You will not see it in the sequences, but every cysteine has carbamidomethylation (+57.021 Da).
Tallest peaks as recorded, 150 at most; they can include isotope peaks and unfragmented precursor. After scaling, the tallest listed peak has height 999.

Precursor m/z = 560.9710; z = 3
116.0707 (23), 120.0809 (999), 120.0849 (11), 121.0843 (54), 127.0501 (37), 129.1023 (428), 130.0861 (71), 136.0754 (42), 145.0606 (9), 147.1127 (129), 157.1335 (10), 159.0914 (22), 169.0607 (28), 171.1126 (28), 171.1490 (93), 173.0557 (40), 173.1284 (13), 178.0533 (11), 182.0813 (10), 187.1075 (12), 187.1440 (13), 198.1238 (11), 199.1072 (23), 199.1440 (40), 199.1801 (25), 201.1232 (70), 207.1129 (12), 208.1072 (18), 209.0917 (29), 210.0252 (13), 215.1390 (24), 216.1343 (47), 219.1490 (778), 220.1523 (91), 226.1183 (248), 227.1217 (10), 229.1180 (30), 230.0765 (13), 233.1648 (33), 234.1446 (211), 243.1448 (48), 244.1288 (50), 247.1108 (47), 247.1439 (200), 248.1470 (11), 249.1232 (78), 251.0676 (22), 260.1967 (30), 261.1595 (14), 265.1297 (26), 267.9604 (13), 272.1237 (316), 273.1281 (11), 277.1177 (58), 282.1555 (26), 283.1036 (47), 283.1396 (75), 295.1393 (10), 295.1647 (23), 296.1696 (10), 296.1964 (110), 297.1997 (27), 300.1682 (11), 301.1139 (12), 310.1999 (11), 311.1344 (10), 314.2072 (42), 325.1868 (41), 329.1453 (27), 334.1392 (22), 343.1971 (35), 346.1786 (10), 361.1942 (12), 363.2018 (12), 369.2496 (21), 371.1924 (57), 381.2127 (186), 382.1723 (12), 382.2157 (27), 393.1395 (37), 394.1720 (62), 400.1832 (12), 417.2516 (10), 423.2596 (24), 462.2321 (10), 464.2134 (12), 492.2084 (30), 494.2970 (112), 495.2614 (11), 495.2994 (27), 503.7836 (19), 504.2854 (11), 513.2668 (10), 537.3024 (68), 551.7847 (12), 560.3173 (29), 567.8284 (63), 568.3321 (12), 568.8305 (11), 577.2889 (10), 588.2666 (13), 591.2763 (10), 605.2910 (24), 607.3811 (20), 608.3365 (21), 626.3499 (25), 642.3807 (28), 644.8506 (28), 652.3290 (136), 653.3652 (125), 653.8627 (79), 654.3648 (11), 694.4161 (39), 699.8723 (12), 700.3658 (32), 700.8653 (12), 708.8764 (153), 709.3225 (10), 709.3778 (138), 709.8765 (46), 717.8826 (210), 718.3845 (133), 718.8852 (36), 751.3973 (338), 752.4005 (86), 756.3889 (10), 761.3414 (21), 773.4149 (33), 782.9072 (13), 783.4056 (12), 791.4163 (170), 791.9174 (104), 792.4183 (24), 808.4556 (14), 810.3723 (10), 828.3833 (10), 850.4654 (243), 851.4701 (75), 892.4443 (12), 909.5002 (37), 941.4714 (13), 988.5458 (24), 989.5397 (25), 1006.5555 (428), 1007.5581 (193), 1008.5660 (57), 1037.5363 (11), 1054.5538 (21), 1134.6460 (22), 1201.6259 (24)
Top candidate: VFEGNKPTNSILFSK
ID confidence: 99%
Molecular formula: C77H121N19O23
Theoretical neutral mass: 1679.8883 Da
Share of listed intensity explained: 66%
Backbone bonds with an ion: 13 of 14
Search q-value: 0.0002
Observed mass: 1679.891 Da
Residues whose order the peaks leave open: G4-N5
Assignments:
120.0809: imm. F
219.1490: a2
129.1023: y1-H2O
1006.5555: y9
234.1446: y2
717.8826: y13++
247.1439: b2
1007.5581: y9 iso1
381.2127: y3
791.4163: y14++
708.8764: y13-H2O++
709.3778: y13-H2O++ iso1
718.3845: y13++ iso1
147.1127: y1
653.3652: y12++
494.2970: y4
296.1964: int. SIL-H2O
791.9174: y14++ iso1
220.1523: a2 iso1
653.8627: y12++ iso1
249.1232: int. FE-CO
130.0861: y1-NH3
201.1232: int. SI
567.8284: y10++
277.1177: int. FE
1008.5660: y9 iso2
121.0843: imm. F iso1
243.1448: int. NK
216.1343: y2-H2O
283.1036: int. EGN-H2O
709.8765: y13-H2O++ iso2
314.2072: int. SIL
694.4161: y6
909.5002: y8
718.8852: y13++ iso2
233.1648: int. LF-CO
644.8506: y12-NH3++
171.1126: int. PT-CO
297.1997: int. SIL-H2O iso1
495.2994: y4 iso1
382.2157: y3 iso1
626.3499: int. PTNSIL
792.4183: y14++ iso2
988.5458: y9-H2O
199.1072: int. PT
1134.6460: y10
334.1392: int. FEG
607.3811: y5
503.7836: y9++
261.1595: int. LF
808.4556: y7
782.9072: y14-NH3++
173.1284: int. SI-CO
301.1139: int. EGN
363.2018: y3-H2O
568.3321: y10++ iso1
783.4056: y14-NH3++ iso1
400.1832: int. PTNS
248.1470: b2 iso1
568.8305: y10++ iso2
654.3648: y12++ iso2
300.1682: int. GNK
504.2854: y9++ iso1
513.2668: int. PTNSI

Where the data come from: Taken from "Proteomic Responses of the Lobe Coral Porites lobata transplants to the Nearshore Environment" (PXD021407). This sample is of Porites lobata origin. Conditions of this sample: material: coral fragment; extract: host S9 post-mitochondrial protein fraction, tryptic digest. The sample was digested using trypsin. Mass spectrometer: Q Exactive. Fragmentation method: HCD.